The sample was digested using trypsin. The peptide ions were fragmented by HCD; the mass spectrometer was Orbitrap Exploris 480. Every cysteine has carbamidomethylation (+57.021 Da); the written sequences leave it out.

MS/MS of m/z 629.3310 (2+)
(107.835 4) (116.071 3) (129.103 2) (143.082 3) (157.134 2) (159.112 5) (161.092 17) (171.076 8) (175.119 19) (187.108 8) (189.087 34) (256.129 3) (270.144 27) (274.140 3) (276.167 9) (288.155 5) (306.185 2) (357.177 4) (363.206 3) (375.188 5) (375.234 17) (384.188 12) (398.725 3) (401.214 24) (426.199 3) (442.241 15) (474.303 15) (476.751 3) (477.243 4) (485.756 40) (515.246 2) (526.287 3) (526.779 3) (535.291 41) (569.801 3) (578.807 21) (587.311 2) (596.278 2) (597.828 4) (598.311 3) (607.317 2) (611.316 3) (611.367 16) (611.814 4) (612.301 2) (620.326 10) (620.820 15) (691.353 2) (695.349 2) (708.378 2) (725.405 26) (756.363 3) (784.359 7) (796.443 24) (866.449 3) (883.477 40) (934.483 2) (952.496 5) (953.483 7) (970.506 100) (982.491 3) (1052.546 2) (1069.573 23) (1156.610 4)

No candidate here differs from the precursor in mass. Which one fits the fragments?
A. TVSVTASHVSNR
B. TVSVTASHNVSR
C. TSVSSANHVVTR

Answer: C

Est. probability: 99%
Ion assignments: 970.506 (y9) | 535.291 (y10^2) | 485.756 (y9^2) | 883.477 (y8) | 189.087 (b2) | 270.144 (b3-H2O) | 725.405 (y6) | 796.443 (y7) | 1069.573 (y10) | 578.807 (y11^2) | 175.119 (y1) | 375.234 (y3) | 161.092 (a2) | 611.367 (y5) | 620.820 (prec-NH3^2) | 442.241 (y8^2) | 474.303 (y4) | 620.326 (prec-H2O^2) | 276.167 (y2) | 171.076 (b2-H2O) | 187.108 (int SV) | 953.483 (y9-NH3) | 784.359 (b8) | 952.496 (y9-H2O) | 159.112 (int SV-CO) | 288.155 (b3) | 375.188 (b4) | 357.177 (b4-H2O) | 477.243 (y9-NH3^2) | 1156.610 (y11) | 526.779 (y10-NH3^2) | 398.725 (y7^2) | 526.287 (y10-H2O^2) | 982.491 (b10) | 363.206 (y6^2) | 476.751 (y9-H2O^2) | 569.801 (y11-H2O^2) | 256.129 (int SVS-H2O) | 274.140 (int SVS) | 866.449 (y8-NH3) | 756.363 (a8) | 515.246 (b6-H2O) | 708.378 (y6-NH3) | 1052.546 (y10-NH3)